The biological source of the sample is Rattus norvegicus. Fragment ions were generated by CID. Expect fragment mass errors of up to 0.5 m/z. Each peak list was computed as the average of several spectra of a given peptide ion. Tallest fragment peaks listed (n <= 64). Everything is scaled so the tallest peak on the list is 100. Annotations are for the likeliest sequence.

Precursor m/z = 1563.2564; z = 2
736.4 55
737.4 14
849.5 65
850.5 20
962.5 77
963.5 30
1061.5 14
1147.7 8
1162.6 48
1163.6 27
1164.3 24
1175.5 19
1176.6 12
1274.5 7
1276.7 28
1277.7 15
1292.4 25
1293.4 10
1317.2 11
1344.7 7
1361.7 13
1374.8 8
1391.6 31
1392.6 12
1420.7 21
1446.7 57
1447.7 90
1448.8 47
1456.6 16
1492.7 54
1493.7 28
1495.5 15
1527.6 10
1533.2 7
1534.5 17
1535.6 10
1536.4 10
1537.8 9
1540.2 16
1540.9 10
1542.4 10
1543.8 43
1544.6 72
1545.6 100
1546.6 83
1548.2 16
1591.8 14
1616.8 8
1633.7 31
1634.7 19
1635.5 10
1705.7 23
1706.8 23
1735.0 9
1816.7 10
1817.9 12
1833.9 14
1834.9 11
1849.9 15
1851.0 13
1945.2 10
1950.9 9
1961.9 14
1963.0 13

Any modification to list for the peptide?
No reportable modification.

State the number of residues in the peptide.
Its length is 27 residues.

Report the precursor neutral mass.
That works out to 3124.498 Da: (m/z − 1.00728) × 2.

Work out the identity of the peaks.
y6 736.4, y6 isotope 737.4, y7 849.5, y7 isotope 850.5, y8 962.5, y8 isotope 963.5, y9 1061.5, b10-NH3 1147.7, y10 1175.5, y10 isotope 1176.6, b11-H2O 1274.5, y11 1276.7, y11 isotope 1277.7, b11 1292.4, b11 isotope 1293.4, y23²⁺ 1317.2, y12 1391.6, b12 1420.7, y13 1492.7, y13 isotope 1493.7, y14 1591.8, b14-NH3 1616.8, b14 1633.7, b14 isotope 1634.7, y15 1705.7, y15 isotope 1706.8, b15 1735.0, y16 1833.9, y16 isotope 1834.9, b16 1849.9, b16 isotope 1851.0, b17 1950.9, y17 1961.9, y17 isotope 1963.0

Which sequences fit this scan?
TLYDTELSQLQQNVTDTNVILSMDNNR
How sure: secure
Other candidates: -